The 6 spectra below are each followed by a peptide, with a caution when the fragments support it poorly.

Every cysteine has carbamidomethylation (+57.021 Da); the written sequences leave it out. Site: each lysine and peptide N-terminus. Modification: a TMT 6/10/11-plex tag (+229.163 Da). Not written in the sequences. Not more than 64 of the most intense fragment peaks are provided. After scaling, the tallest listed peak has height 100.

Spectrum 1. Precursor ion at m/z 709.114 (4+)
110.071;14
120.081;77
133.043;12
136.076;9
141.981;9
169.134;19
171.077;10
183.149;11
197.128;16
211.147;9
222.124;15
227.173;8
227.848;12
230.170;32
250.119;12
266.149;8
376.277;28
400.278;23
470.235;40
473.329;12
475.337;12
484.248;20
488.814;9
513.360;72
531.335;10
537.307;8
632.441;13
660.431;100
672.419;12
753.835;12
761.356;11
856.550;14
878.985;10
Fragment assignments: nothing assigned
Plausible peptides: unknown

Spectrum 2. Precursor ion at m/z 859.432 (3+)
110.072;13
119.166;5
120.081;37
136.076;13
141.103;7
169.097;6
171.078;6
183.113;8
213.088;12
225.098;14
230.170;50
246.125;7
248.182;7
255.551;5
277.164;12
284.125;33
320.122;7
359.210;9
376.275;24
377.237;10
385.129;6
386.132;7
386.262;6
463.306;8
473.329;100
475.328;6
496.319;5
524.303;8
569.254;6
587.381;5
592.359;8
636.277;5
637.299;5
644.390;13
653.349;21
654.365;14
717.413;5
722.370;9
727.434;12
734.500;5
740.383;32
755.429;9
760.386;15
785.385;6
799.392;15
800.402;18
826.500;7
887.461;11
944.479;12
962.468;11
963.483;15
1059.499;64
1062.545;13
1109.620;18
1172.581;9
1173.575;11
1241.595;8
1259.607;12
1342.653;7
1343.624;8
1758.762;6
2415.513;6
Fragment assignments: nothing assigned
Plausible peptides: unidentified

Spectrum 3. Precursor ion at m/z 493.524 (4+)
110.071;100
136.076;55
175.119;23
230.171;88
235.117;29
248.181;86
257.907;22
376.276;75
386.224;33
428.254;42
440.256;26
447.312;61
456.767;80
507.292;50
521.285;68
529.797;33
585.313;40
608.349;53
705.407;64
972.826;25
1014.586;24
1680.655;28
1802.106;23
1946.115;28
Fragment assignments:
- y1, 175.119
- y4, 440.256
- y6, 608.349
- y7, 705.407
- b8(2+), 428.254
- b9(2+), 456.767
- b10(2+), 521.285
- b11(2+), 585.313
- whole tag, 230.171
Plausible peptides:
#1 RGGAAVGGGEQPPPAPAPR (very likely, 90%)
Source protein: Xylosyltransferase 1 (XYLT1, Q86Y38); Location: 46-64

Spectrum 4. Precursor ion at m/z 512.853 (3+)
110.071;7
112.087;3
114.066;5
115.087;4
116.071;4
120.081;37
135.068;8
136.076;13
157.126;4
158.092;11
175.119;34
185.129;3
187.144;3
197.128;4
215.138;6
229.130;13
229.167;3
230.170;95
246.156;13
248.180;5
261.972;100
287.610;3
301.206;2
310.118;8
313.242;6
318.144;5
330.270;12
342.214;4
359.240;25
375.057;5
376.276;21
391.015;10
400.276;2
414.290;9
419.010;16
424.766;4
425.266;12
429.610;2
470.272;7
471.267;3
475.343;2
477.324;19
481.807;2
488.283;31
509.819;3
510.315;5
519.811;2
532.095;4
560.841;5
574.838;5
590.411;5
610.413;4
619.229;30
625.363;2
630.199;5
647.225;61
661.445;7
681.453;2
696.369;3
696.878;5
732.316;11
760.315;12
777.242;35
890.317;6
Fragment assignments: nothing assigned
Plausible peptides: unassigned

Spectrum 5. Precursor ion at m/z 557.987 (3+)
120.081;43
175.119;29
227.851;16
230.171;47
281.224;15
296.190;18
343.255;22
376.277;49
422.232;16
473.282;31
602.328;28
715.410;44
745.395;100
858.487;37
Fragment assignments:
- y1, 175.119
- y5, 473.282
- y6, 602.328
- y7, 715.410
- b1, 343.255
- b5, 745.395
- b6, 858.487
- whole tag, 230.171
Plausible peptides:
#1 LSAEDLVLEGAGLR (near certain, 99%)
Source protein: Laminin subunit gamma-1 (LAMC1, P11047); Location: 590-603

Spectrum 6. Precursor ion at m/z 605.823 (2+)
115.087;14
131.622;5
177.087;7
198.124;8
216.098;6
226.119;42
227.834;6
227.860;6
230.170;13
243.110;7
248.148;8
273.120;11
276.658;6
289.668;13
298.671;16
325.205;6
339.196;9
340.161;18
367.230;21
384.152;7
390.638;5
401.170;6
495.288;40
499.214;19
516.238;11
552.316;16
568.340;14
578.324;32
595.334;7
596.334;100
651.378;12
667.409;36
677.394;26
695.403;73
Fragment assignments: nothing assigned
Plausible peptides: unknown

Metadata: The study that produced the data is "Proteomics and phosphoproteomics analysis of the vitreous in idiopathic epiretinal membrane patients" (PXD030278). The biological source of the sample is Homo sapiens. Recorded for this sample: material: vitreous humor. Protease: trypsin. MS instrument: Orbitrap Exploris 480 | fragmentation: HCD.